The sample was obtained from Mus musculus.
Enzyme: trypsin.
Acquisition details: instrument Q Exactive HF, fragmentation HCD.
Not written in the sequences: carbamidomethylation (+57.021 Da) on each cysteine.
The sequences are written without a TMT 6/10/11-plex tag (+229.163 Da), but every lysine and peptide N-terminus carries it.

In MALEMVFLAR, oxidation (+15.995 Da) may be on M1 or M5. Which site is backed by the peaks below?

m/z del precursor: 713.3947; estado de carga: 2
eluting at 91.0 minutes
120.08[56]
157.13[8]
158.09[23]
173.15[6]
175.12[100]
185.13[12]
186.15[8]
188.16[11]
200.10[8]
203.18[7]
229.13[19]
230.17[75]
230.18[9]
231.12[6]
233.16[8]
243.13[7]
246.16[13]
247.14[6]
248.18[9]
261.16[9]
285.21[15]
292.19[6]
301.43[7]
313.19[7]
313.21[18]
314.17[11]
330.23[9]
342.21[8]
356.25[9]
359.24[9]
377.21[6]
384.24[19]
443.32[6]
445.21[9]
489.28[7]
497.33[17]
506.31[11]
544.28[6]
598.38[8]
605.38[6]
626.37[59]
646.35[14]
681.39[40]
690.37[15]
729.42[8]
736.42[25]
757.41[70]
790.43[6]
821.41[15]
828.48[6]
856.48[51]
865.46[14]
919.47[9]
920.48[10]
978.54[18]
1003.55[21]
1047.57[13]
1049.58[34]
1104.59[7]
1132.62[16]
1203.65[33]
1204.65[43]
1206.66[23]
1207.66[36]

M1 bears the modification, and the peptide is M[Oxidation]ALEMVFLAR. Take y6 at 736.42, y8 at 978.54 and y9 at 1049.58: this evidence fits M1 and not M5.

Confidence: almost certain
Fragment ions:
m/z 175.12: y1
m/z 230.17: cleaved tag
m/z 757.41: b5-CH4SO
m/z 626.37: b4-CH4SO
m/z 120.08: imm F
m/z 856.48: b6-CH4SO
m/z 681.39: prec-CH4SO 2+
m/z 1049.58: y9
m/z 736.42: y6
m/z 158.09: y1-NH3
m/z 1003.55: b7-CH4SO
m/z 229.13: y2-NH3
m/z 384.24: b2-CH4SO
m/z 978.54: y8
m/z 497.33: b3-CH4SO
m/z 690.37: b4
m/z 821.41: b5
m/z 865.46: y7
m/z 246.16: y2
m/z 506.31: y4
m/z 314.17: internal ALE
m/z 920.48: b6
m/z 445.21: internal ALEM
m/z 359.24: y3
m/z 342.21: y3-NH3
m/z 489.28: y4-NH3
m/z 377.21: b1
m/z 605.38: y5